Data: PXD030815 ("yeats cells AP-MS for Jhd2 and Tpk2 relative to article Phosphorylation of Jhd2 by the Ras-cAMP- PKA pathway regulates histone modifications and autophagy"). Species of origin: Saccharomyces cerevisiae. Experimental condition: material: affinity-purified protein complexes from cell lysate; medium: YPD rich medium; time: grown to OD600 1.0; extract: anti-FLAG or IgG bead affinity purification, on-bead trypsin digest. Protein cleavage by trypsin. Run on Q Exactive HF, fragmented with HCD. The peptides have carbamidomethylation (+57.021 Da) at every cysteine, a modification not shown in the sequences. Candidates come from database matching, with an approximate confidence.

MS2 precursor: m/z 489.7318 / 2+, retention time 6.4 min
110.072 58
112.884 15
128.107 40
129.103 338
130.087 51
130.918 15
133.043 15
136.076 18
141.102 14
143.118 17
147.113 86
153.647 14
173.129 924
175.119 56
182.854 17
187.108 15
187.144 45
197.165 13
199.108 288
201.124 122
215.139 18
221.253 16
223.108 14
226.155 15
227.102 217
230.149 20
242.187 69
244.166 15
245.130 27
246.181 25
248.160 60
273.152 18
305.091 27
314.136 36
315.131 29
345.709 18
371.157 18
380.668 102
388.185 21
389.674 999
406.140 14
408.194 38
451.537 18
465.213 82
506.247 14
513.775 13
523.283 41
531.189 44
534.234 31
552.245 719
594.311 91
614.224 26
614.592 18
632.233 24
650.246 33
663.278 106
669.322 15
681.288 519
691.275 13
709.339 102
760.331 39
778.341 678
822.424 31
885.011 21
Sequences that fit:
1. SIPESGCTK, probability 0.99
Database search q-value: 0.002 | Source protein: Histone demethylase JHD2 (JHD2, P47156) | Residues: 449-457 | Measured neutral mass: 977.449 Da | Peptide ends: one end was not made by the enzyme | Stretches of unproven order: S1-I2
Identified fragments:
  147.113 y1
  248.160 y2
  408.194 y3
  465.213 y4
  552.245 y5
  681.288 y6
  778.341 y7
  389.674 y7^2
  201.124 b2
  129.103 y1-H2O
  130.087 y1-NH3
  230.149 y2-H2O
  534.234 y5-H2O
  663.278 y6-H2O
  760.331 y7-H2O
  380.668 y7-H2O^2
  173.129 a2
  199.108 int(PE-CO)
  227.102 int(PE)
  305.091 int(SGC)
  314.136 int(PES)
  371.157 int(PESG)
  406.140 int(SGCT)
  531.189 int(PESGC)
  632.233 int(PESGCT)
  133.043 immonium C(cam)